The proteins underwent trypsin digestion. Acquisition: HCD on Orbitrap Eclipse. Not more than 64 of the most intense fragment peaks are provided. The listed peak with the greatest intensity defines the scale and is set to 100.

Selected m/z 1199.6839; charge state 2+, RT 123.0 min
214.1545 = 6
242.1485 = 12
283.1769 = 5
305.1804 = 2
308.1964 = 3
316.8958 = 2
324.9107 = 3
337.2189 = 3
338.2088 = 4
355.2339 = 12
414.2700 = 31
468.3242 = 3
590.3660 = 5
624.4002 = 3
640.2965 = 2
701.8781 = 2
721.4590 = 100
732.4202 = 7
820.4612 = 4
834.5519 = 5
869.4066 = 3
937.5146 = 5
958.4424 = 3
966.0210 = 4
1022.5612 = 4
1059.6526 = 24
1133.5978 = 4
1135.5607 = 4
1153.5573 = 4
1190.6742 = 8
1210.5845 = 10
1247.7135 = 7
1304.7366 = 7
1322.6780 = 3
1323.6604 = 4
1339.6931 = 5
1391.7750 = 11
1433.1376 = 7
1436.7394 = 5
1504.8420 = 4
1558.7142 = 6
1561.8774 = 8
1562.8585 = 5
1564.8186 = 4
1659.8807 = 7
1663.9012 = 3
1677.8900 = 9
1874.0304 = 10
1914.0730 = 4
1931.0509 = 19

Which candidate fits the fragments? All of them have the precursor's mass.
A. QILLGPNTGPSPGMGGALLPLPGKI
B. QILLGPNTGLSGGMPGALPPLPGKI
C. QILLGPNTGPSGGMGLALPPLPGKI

The answer is QILLGPNTGLSGGMPGALPPLPGKI, option B.

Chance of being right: 90%
Annotated peaks: 414.2700: y4, 624.4002: y6, 721.4590: y7, 834.5519: y8, 1059.6526: y11, 1190.6742: y12, 1247.7135: y13, 1304.7366: y14, 1391.7750: y15, 1504.8420: y16, 1561.8774: y17, 1874.0304: y20, 937.5146: y20++, 1931.0509: y21, 966.0210: y21++, 1022.5612: y22++, 242.1485: b2, 355.2339: b3, 468.3242: b4, 1339.6931: b14, 1436.7394: b15, 1564.8186: b17, 1677.8900: b18, 337.2189: b3-H2O, 338.2088: b3-NH3, 820.4612: b8-NH3, 1322.6780: b14-NH3, 1659.8807: b18-H2O, 214.1545: a2, 283.1769: int(PGK), 308.1964: int(LPP), 590.3660: int(PPLPGK)